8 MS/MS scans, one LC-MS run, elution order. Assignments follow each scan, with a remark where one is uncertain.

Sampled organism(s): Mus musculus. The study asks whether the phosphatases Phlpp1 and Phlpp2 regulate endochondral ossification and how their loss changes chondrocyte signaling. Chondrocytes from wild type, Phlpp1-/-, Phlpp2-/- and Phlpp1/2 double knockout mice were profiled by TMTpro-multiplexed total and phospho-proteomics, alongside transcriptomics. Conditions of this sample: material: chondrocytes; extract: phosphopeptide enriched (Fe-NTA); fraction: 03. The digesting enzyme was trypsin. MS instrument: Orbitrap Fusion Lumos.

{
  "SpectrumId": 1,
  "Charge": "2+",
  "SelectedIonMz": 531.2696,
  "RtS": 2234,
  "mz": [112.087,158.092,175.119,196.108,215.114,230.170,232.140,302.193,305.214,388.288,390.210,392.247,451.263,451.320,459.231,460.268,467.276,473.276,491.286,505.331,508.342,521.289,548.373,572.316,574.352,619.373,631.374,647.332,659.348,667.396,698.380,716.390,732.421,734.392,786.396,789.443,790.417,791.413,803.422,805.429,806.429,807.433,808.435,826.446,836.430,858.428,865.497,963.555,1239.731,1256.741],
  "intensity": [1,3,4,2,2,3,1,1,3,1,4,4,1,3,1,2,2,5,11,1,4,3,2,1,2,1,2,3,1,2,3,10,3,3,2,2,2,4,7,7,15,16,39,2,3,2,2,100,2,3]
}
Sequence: [+304.2071]-SLS[+79.9663]GTGR
Est. probability: 0.90
Alternative assignments: none
Peak identities:
- 175.119: y1
- 232.140: y2
- 390.210: y4
- 392.247: b1
- 505.331: b2
- 158.092: y1-NH3
- 215.114: y2-NH3
- 459.231: y5-H3PO4
- 572.316: y6-H3PO4
- 574.352: b3-H3PO4
- 631.374: b4-H3PO4
- 732.421: b5-H3PO4
- 789.443: b6-H3PO4
- 112.087: Imm-R-NH3
- 305.214: intact tag

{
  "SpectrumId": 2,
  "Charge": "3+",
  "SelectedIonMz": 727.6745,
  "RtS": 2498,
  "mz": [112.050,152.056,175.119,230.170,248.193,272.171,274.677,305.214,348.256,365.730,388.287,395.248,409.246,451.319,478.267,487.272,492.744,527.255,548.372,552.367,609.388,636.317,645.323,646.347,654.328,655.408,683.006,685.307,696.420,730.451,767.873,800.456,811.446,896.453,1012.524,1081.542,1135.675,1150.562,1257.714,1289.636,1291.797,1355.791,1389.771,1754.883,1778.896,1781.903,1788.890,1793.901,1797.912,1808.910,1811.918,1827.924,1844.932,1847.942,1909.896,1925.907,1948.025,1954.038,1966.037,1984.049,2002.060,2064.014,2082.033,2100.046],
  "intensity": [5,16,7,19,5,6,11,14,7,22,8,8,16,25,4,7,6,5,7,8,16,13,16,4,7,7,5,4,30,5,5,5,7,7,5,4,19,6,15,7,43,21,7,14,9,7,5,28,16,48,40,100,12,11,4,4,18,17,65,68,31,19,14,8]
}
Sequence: [+304.2071]-SRLS[+79.9663]SS[+79.9663]SSNDSGTK[+304.2071]
Est. probability: 0.75
Alternative assignments: [+304.2071]-SRLS[+79.9663]SSS[+79.9663]SNDSGTK[+304.2071], probability 0.10; something else, probability 0.15
Peak identities for the leading candidate:
- 451.319: y1
- 552.367: y2
- 609.388: y3
- 696.420: y4
- 811.446: y5
- 1012.524: y7
- 274.677: b2++
- 1081.542: y8-H2O
- 730.451: b4-H3PO4
- 365.730: b4-H3PO4++
- 409.246: b5-H3PO4++
- 492.744: b6-H3PO4++
- 305.214: intact tag

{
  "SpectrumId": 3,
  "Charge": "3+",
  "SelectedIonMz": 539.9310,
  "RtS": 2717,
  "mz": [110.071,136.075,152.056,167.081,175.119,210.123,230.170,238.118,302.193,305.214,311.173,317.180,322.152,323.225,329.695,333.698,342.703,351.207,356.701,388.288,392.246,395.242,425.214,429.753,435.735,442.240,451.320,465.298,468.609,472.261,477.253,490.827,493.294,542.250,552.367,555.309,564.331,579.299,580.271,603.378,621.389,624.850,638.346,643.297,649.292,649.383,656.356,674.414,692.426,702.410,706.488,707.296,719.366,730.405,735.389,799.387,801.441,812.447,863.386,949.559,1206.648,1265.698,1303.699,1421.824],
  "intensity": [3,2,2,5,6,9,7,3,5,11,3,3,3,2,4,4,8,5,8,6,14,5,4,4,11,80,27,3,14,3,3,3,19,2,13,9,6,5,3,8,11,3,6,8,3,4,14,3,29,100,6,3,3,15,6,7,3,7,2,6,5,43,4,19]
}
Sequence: [+304.2071]-STAS[+79.9663]PAS[+79.9663]TK[+304.2071]
Est. probability: 0.99
Alternative assignments: none
Peak identities:
- 451.320: y1
- 552.367: y2
- 719.366: y3
- 392.246: b1
- 493.294: b2
- 564.331: b3
- 621.389: y3-H3PO4
- 692.426: y4-H3PO4
- 395.242: y5-H3PO4++
- 730.405: b5-H3PO4
- 801.441: b6-H3PO4
- 465.298: a2
- 305.214: intact tag

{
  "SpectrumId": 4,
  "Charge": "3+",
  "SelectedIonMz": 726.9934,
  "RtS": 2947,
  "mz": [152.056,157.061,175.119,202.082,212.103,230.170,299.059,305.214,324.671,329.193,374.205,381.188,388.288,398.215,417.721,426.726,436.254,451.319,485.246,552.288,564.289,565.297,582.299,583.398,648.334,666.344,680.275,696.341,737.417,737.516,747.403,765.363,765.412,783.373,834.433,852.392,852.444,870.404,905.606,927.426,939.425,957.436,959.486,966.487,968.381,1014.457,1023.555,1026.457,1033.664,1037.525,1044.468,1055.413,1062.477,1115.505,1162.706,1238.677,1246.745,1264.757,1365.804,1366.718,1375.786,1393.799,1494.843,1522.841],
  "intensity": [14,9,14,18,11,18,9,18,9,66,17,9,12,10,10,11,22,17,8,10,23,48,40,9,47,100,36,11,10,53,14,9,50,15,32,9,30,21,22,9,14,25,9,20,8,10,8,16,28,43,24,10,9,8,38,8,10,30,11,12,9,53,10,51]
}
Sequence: [+304.2071]-METVSNASSSSNPSS[+79.9663]PGR
Est. probability: 0.98
Alternative assignments: none
Peak identities:
- 175.119: y1
- 329.193: y3
- 680.275: y6
- 968.381: y9
- 1055.413: y10
- 436.254: b1
- 565.297: b2
- 666.344: b3
- 765.412: b4
- 852.444: b5
- 966.487: b6
- 1037.525: b7
- 398.215: y4-H3PO4
- 485.246: y5-H3PO4
- 582.299: y6-H3PO4
- 696.341: y7-H3PO4
- 783.373: y8-H3PO4
- 870.404: y9-H3PO4
- 957.436: y10-H3PO4
- 1044.468: y11-H3PO4
- 1115.505: y12-H3PO4
- 648.334: b3-H2O
- 747.403: b4-H2O
- 834.433: b5-H2O
- 737.417: a4
- 202.082: int(SN)
- 212.103: int(NP)
- 305.214: intact tag

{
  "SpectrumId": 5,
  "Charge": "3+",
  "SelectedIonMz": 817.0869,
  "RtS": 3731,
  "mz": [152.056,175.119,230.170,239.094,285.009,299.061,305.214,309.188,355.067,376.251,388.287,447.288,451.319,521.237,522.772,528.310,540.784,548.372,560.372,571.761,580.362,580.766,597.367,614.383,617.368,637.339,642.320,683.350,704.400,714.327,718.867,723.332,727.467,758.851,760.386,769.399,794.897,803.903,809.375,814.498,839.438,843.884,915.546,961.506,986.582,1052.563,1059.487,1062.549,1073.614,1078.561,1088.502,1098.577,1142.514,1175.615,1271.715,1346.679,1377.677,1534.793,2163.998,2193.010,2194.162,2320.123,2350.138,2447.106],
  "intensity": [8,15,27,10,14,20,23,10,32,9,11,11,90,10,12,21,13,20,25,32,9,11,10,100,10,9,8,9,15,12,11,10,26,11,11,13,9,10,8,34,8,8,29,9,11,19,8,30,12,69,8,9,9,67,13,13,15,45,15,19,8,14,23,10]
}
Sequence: [+304.2071]-RSS[+79.9663]SSSTTPTSATSLYK[+304.2071]
Est. probability: 0.50
Alternative assignments: [+304.2071]-RS[+79.9663]SSSSTTPTSATSLYK[+304.2071], probability 0.35; something else, probability 0.15
Peak identities for the leading candidate:
- 451.319: y1
- 614.383: y2
- 727.467: y3
- 814.498: y4
- 915.546: y5
- 986.582: y6
- 1073.614: y7
- 1271.715: y9
- 528.310: y7-H2O++
- 617.368: b3-H3PO4
- 309.188: b3-H3PO4++
- 704.400: b4-H3PO4
- 1059.487: b7-H2O
- 540.784: b8-H3PO4++
- 580.766: b8-H2O++
- 683.350: b11-H3PO4++
- 723.332: b11-H2O++
- 718.867: b12-H3PO4++
- 758.851: b12-H2O++
- 769.399: b13-H3PO4++
- 809.375: b13-H2O++
- 305.214: intact tag

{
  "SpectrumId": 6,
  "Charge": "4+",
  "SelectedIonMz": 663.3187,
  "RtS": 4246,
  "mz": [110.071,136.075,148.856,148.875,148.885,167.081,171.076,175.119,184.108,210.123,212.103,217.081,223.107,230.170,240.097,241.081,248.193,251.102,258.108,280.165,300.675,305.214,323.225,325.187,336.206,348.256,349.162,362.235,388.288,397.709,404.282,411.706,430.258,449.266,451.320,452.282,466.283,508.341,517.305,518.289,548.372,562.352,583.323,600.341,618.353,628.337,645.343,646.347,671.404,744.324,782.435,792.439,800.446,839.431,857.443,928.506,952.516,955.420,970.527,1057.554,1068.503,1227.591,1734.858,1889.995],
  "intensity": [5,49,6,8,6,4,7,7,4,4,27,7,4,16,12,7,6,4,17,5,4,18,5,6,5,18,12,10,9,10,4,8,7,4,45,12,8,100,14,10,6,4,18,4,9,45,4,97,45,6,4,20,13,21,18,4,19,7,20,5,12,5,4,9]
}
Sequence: [+304.2071]-GSS[+79.9663]QPNLSTSYSEQEYGK[+304.2071]
Est. probability: 0.98
Alternative assignments: none
Peak identities:
- 451.320: y1
- 508.341: y2
- 671.404: y3
- 336.206: y3++
- 800.446: y4
- 928.506: y5
- 1057.554: y6
- 362.235: b1
- 449.266: b2
- 744.324: b4
- 955.420: b6
- 1068.503: b7
- 782.435: y4-H2O
- 518.289: b3-H3PO4
- 646.347: b4-H3PO4
- 857.443: b6-H3PO4
- 970.527: b7-H3PO4
- 184.108: int(PN-CO)
- 212.103: int(PN)
- 217.081: int(SE)
- 223.107: int(SY-CO)
- 240.097: int(EQ-H2O)
- 251.102: int(SY)
- 258.108: int(EQ)
- 325.187: int(PNL)
- 136.075: Imm-Y
- 305.214: intact tag

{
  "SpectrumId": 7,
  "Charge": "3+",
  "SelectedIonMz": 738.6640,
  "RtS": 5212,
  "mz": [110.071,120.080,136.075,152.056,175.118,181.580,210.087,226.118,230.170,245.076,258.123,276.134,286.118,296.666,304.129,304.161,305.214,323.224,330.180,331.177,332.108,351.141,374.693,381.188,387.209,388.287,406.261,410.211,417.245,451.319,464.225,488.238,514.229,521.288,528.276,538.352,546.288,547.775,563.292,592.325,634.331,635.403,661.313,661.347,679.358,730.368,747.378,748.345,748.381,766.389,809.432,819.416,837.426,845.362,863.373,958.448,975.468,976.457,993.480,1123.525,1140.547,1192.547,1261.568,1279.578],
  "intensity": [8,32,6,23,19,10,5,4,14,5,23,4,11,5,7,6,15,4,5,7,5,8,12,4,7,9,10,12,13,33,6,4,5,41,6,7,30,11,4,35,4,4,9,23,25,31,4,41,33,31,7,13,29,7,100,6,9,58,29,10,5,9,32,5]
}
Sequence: [+304.2071]-TDASSASS[+79.9663]FLDSDELER
Est. probability: 0.85
Alternative assignments: [+304.2071]-TDASSAS[+79.9663]SFLDSDELER, probability 0.10
Peak identities for the leading candidate:
- 175.118: y1
- 304.161: y2
- 417.245: y3
- 546.288: y4
- 661.313: y5
- 748.345: y6
- 863.373: y7
- 976.457: y8
- 1123.525: y9
- 406.261: b1
- 521.288: b2
- 592.325: b3
- 679.358: b4
- 766.389: b5
- 837.426: b6
- 528.276: y4-H2O
- 845.362: y7-H2O
- 958.448: y8-H2O
- 1192.547: y10-H3PO4
- 1279.578: y11-H3PO4
- 661.347: b4-H2O
- 748.381: b5-H2O
- 819.416: b6-H2O
- 993.480: b8-H3PO4
- 1140.547: b9-H3PO4
- 809.432: a6
- 245.076: int(DE)
- 332.108: int(SDE)
- 120.080: Imm-F
- 305.214: intact tag

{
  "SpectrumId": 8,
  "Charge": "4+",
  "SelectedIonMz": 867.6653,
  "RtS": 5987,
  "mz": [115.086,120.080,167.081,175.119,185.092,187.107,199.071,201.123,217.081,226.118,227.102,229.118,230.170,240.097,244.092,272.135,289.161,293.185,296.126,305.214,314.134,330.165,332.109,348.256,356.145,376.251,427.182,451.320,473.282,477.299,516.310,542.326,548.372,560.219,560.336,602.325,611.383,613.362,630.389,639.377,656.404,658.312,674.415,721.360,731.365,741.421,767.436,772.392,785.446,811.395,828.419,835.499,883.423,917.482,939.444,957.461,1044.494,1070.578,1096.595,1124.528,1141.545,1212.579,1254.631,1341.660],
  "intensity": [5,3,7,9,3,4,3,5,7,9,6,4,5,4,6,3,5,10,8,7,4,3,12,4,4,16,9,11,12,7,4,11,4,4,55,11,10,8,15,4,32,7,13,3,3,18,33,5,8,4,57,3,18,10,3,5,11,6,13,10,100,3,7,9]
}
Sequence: [+304.2071]-ATT[+79.9663]PQLTDVSEDLDQQSLPSEPEEALNR
Est. probability: 0.98
Alternative assignments: none
Peak identities:
- 175.119: y1
- 289.161: y2
- 473.282: y4
- 602.325: y5
- 731.365: y6
- 828.419: y7
- 957.461: y8
- 1044.494: y9
- 1141.545: y10
- 1254.631: y11
- 1341.660: y12
- 376.251: b1
- 477.299: b2
- 658.312: b3
- 883.423: b5
- 1212.579: b8
- 272.135: y2-NH3
- 811.395: y7-NH3
- 939.444: y8-H2O
- 1124.528: y10-NH3
- 560.336: b3-H3PO4
- 785.446: b5-H3PO4
- 348.256: a1
- 167.081: int(PS-H2O)
- 185.092: int(PS)
- 187.107: int(VS)
- 199.071: int(TD-H2O)
- 201.123: int(SL)
- 217.081: int(TD)
- 226.118: int(PQ)
- 227.102: int(EP)
- 229.118: int(DL)
- 244.092: int(DQ)
- 296.126: int(PSE-H2O)
- 314.134: int(PSE)
- 330.165: int(LTD)
- 332.109: int(SED)
- 356.145: int(EPE)
- 427.182: int(PEEA)
- 305.214: intact tag